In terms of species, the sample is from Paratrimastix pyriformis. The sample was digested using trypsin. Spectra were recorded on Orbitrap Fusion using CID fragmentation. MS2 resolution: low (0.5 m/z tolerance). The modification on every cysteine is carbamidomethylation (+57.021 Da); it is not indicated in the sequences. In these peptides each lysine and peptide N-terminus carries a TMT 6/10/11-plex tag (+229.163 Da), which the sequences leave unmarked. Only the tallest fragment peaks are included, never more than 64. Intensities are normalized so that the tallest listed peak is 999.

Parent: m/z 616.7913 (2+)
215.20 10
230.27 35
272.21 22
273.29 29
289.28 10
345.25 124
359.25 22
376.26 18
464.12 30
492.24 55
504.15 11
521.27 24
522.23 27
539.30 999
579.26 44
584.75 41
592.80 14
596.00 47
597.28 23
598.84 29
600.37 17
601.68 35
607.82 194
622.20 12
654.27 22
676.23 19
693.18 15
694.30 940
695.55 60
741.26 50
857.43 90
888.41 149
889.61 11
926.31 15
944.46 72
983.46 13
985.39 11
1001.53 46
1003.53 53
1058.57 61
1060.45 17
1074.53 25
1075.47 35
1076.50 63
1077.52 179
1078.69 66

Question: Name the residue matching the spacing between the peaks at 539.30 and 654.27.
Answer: Gap 114.97: aspartate (D), residue mass 115.03.

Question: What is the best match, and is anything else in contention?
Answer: DFSDYSGGR - confident, 99%

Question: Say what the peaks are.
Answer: 539.30 y_5+; 694.30 b_4+; 607.82 precursor-H2O++; 888.41 y_8+; 345.25 b_1+; 857.43 b_5+; 944.46 b_6+; 1058.57 b_8+; 492.24 b_2+; 741.26 y_7+; 1001.53 b_7+; 579.26 b_3+; 522.23 y_5-NH3+; 521.27 y_5-H2O+; 359.25 y_4-NH3+; 272.21 y_3-NH3+; 654.27 y_6+; 889.61 y_8+ M+1; 289.28 y_3+

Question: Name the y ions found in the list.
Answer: y3, y5, y6, y7 and y8.

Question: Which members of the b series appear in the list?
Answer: b1, b2, b3, b4, b5, b6, b7 and b8.